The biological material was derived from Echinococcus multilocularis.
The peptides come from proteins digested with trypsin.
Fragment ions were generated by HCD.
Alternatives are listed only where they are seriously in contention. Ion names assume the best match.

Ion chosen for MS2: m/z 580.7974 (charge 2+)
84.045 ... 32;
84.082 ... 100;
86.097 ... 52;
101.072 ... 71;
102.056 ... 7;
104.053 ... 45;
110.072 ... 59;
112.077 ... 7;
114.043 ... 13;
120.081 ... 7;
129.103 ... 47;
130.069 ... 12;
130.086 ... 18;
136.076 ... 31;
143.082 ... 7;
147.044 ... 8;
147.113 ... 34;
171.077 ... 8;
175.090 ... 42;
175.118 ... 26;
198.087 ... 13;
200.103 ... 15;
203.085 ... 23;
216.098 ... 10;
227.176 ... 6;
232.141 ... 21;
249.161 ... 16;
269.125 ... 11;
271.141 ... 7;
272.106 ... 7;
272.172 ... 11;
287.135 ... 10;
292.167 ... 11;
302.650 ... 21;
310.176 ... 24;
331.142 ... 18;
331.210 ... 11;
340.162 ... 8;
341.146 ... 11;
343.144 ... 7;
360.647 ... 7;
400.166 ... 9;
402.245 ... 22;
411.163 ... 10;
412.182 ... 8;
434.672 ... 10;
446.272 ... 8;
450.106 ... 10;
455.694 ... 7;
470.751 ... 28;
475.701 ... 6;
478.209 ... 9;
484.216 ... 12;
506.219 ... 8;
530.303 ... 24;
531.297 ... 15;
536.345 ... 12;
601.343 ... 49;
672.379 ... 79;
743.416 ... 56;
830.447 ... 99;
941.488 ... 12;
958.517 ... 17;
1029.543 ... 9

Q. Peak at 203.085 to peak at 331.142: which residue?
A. The gap amounts to 128.057; the matching residue is glutamine (Q) at residue mass 128.059.

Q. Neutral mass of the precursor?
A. Computed: 1159.580 Da. Method: (m/z − 1.00728) × 2.

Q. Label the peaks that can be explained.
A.
| m/z | ion |
|---|---|
| 175.118 | y1 |
| 232.141 | y2 |
| 331.210 | y3 |
| 402.245 | y4 |
| 530.303 | y5 |
| 601.343 | y6 |
| 672.379 | y7 |
| 743.416 | y8 |
| 830.447 | y9 |
| 958.517 | y10 |
| 1029.543 | y11 |
| 203.085 | b2 |
| 331.142 | b3 |
| 941.488 | y10-NH3 |
| 470.751 | y10-H2O++ |
| 400.166 | b4-H2O |
| 175.090 | a2 |
| 143.082 | internal-AA |
| 198.087 | internal-QS-H2O |
| 200.103 | internal-AQ |
| 216.098 | internal-QS |
| 269.125 | internal-AQS-H2O |
| 271.141 | internal-AAQ |
| 287.135 | internal-AQS |
| 84.045 | Imm-Q-NH3 |
| 101.072 | Imm-Q |
| 104.053 | Imm-M |

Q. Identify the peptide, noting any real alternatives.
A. MAQSAAAQAVGR [0.99]